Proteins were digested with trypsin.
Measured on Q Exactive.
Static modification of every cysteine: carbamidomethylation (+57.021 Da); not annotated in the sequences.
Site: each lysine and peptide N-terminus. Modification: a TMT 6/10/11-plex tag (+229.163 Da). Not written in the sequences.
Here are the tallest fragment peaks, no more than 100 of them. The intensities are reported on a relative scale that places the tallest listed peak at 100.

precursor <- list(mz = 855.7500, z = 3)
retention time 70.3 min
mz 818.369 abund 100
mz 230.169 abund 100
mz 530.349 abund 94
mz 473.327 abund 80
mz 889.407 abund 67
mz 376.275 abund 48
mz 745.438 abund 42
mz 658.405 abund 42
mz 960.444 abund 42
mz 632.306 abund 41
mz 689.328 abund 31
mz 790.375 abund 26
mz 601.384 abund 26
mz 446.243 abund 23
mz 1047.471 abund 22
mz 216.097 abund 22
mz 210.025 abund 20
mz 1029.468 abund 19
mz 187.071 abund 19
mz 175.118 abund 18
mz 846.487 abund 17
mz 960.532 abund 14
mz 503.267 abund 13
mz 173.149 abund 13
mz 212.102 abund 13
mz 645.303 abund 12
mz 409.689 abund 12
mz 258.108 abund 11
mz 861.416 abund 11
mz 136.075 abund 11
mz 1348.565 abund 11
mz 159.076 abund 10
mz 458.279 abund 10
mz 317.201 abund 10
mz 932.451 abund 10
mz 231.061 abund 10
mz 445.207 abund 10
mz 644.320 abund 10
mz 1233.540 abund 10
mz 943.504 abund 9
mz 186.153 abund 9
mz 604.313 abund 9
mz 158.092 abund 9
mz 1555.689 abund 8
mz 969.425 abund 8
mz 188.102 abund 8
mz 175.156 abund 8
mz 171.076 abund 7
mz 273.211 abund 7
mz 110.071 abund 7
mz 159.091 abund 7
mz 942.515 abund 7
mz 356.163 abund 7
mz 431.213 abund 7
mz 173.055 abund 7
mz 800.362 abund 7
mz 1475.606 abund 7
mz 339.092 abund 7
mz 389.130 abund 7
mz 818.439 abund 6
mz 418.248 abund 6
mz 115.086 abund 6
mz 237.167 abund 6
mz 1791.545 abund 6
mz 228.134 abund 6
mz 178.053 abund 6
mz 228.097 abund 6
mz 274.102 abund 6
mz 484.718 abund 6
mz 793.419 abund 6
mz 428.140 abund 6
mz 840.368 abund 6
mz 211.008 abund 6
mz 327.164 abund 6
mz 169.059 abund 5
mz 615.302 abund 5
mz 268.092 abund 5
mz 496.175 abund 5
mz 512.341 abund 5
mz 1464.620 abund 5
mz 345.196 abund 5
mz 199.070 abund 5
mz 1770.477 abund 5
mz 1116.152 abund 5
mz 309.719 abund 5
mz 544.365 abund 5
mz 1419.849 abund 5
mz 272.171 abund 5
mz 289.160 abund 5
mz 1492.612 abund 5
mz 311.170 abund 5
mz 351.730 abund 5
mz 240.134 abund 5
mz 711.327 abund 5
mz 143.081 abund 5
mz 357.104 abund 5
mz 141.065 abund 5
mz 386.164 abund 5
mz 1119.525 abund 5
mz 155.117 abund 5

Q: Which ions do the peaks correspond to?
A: 376.275 y1 +K, 473.327 y2 +P, 237.167 y2++, 530.349 y3 +G, 601.384 y4 +A, 658.405 y5 +G, 745.438 y6 +S, 846.487 y7 +T, 960.532 y8 +N, 317.201 b1 +S, 446.243 b2 +E, 503.267 b3 +G, 632.306 b4 +E, 689.328 b5 +G, 818.369 b6 +E, 889.407 b7 +A, 960.444 b8 +A, 1047.471 b9 +S, 1233.540 b11 +AD, 1348.565 b12 +D, 1492.612 b14 +GS, 512.341 y3-H2O, 942.515 y8-H2O, 943.504 y8-NH3, 800.362 b6-H2O, 1029.468 b9-H2O, 418.248 a2, 604.313 a4, 790.375 a6, 861.416 a7, 932.451 a8, 1464.620 a14, 115.086 internal AA-CO, 141.065 internal AS-H2O, 143.081 internal AA, 159.076 internal AS, 169.059 internal EG-H2O, 173.055 internal DG, 187.071 internal EG, 188.102 internal NT-CO, 216.097 internal NT, 228.134 internal LN, 231.061 internal DD, 258.108 internal GEA, 274.102 internal SAD, 389.130 internal SADD, 230.169 tag ion

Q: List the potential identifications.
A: {"SEGEGEAASADDGSLNTSGAGPK": "99%"}

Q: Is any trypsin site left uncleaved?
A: No, none.

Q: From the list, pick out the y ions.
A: y1, y2, y3, y4, y5, y6, y7 and y8.

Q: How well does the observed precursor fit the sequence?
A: A theoretical m/z of 855.7487 puts the error at +1.5 ppm.